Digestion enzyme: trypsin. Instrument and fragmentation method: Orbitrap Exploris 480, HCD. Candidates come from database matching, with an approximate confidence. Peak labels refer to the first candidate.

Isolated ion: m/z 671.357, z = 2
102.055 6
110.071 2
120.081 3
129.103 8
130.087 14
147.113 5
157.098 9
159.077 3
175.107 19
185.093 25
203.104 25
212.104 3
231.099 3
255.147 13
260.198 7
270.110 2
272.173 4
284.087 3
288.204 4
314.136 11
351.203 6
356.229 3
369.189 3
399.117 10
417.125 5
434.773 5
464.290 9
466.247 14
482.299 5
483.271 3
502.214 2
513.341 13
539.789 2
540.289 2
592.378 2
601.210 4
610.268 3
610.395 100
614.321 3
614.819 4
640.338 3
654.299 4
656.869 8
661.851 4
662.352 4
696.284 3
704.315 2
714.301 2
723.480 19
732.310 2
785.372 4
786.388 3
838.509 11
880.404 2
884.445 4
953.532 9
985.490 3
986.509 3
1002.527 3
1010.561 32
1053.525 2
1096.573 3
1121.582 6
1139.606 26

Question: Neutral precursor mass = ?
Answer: 1340.699 Da, calculated as (m/z − 1.00728) × 2.

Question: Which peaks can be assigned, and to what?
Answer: 102.055 immonium E, 129.103 y1-H2O, 130.087 y1-NH3, 147.113 y1, 157.098 int GV, 175.107 a2, 185.093 b2-H2O, 203.104 b2, 231.099 int TE, 260.198 y2, 314.136 b3-H2O, 351.203 int PPGV, 417.125 int EGDD, 464.290 int PPGVI, 513.341 y5, 601.210 b6-H2O, 610.395 y6, 662.352 p-H2O^2, 704.315 a7, 714.301 b7-H2O, 723.480 y7, 732.310 b7, 838.509 y8, 953.532 y9, 1010.561 y10, 1121.582 y11-H2O, 1139.606 y11

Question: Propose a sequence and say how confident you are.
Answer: TTEGDDLPPGVIK 90%

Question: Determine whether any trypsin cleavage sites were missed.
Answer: None were missed.